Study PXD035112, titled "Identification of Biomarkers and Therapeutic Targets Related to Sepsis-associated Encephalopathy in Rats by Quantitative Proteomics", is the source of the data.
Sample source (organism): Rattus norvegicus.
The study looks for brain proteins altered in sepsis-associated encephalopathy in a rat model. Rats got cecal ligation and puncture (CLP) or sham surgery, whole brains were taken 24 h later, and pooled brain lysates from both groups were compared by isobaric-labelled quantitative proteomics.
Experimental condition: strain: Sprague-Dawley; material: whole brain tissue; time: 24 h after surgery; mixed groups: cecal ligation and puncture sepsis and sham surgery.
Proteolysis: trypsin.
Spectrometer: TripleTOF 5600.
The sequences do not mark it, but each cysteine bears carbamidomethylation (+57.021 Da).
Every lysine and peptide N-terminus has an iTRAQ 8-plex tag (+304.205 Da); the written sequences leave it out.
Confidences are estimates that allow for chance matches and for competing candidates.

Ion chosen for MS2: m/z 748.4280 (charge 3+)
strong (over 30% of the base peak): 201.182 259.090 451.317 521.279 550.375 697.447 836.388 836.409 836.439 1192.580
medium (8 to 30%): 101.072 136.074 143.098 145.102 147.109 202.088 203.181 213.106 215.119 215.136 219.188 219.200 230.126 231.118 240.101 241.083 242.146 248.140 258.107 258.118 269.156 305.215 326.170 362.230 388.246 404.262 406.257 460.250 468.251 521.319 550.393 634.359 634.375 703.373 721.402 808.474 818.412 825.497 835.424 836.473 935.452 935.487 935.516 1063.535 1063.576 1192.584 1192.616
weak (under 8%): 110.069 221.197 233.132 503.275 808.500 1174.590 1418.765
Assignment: TDLSDVQELLQFVK - 0.99
Elemental formula: C87[13C]14H167N23[15N]2O31
Monoisotopic mass: 2242.2670 Da
Intensity explained: 39%
Bond coverage: 12 of 13
From protein: Protein O-glucosyltransferase 1 (Poglut1, G3V9D0)
Observed mass: 2242.262 Da
Order taken from the database: none
Fragment assignments: 451.317 is y1, 550.393 is y2, 697.447 is y3, 825.497 is y4, 406.257 is b1, 521.279 is b2, 634.375 is b3, 721.402 is b4, 836.439 is b5, 935.487 is b6, 1063.576 is b7, 1192.584 is b8, 1418.765 is b10, 808.500 is y4-17, 503.275 is b2-18, 818.412 is b5-18, 1174.590 is b8-18, 101.072 is immonium Q